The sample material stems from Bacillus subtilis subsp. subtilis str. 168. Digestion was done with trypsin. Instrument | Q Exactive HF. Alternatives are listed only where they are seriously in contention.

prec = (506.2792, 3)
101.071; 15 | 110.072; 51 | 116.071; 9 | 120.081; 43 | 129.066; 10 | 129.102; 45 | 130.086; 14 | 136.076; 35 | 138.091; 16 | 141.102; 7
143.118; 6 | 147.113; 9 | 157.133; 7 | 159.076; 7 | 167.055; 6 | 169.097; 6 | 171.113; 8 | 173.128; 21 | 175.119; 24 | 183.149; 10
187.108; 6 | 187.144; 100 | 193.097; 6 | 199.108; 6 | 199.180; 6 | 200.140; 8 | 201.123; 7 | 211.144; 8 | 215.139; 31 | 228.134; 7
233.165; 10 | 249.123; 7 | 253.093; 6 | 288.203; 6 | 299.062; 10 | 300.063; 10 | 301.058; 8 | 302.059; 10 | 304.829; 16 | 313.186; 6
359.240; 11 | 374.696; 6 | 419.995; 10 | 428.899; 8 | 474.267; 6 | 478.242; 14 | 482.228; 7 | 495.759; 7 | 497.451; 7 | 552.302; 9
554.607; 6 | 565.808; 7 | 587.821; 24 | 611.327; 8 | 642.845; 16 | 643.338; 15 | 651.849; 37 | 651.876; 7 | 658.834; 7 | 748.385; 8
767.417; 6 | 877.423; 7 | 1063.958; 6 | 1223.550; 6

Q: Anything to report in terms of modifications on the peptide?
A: Nope.

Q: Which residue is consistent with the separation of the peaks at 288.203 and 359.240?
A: Taking the difference yields 71.037, in agreement with alanine (A), residue mass 71.037.

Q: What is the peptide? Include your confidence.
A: TLQALIEHHDALR
Confidence: 99%

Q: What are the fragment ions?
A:
| m/z | ion |
|---|---|
| 101.071 | imm(Q) |
| 110.072 | imm(H) |
| 175.119 | y1 |
| 187.144 | a2 |
| 215.139 | b2 |
| 253.093 | internal-HD |
| 288.203 | y2 |
| 313.186 | internal-LQA |
| 359.240 | y3 |
| 374.696 | y6++ |
| 474.267 | y4 |
| 495.759 | y8++ |
| 552.302 | y9++ |
| 587.821 | y10++ |
| 611.327 | y5 |
| 642.845 | y11-H2O++ |
| 643.338 | y11-NH3++ |
| 651.849 | y11++ |
| 748.385 | y6 |
| 877.423 | y7 |

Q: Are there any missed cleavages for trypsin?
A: No missed sites.

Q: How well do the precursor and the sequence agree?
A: The calculated m/z comes out at 506.2792, for an error of 0.0 ppm.

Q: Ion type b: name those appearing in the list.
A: b2.